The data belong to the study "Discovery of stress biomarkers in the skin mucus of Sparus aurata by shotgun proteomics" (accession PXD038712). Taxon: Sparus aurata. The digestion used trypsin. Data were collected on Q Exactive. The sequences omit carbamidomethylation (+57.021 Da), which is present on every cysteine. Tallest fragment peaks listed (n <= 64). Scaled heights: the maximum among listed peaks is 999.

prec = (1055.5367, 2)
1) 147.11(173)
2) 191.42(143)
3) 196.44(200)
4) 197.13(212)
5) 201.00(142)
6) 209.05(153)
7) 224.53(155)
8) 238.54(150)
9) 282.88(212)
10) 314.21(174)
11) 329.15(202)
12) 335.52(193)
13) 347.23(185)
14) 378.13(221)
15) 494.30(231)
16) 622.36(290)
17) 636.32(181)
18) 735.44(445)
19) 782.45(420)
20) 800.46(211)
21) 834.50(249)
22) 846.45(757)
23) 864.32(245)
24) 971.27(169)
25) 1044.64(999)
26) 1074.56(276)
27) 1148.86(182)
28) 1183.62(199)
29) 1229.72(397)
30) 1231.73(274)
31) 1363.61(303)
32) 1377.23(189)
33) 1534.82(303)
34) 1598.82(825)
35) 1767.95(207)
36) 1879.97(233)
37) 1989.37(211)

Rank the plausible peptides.
FDDFNNQGQPLVIQFTVK (0.99)

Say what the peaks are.
147.11: y1; 347.23: y3; 378.13: b3; 494.30: y4; 622.36: y5; 735.44: y6; 834.50: y7; 864.32: b7-NH3; 1044.64: y9; 1229.72: y11

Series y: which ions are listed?
y1, y3, y4, y5, y6, y7, y9 and y11.